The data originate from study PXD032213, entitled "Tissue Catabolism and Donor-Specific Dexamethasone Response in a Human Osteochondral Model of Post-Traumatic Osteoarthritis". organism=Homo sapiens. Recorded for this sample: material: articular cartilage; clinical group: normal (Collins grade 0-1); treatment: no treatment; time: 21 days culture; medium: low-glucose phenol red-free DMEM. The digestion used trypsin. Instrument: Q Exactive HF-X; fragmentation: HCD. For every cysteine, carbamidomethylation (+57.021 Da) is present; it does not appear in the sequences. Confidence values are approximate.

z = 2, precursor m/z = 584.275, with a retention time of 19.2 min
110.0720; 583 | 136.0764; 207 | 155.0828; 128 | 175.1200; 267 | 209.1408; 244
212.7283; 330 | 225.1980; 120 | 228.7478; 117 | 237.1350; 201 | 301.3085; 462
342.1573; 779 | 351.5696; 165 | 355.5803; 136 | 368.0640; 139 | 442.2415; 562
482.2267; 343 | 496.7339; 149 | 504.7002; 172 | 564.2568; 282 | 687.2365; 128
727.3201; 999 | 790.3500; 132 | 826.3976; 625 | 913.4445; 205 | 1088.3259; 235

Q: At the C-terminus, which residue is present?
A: The residue is arginine (R).

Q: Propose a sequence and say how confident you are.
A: FGHVYMGNSR (confident)

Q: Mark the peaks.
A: y1 +R 175.1200; y5 564.2568; y6 +Y 727.3201; y7 +V 826.3976; y8 2+ +H 482.2267; b3 +FGH 342.1573; int HV-CO 209.1408; int HV 237.1350; Imm-H 110.0720; Imm-Y 136.0764

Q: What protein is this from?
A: Cartilage intermediate layer protein 1 (CILP, O75339), residues 507 to 516.

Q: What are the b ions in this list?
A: b3.

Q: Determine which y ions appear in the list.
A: y1, y5, y6, y7 and y8.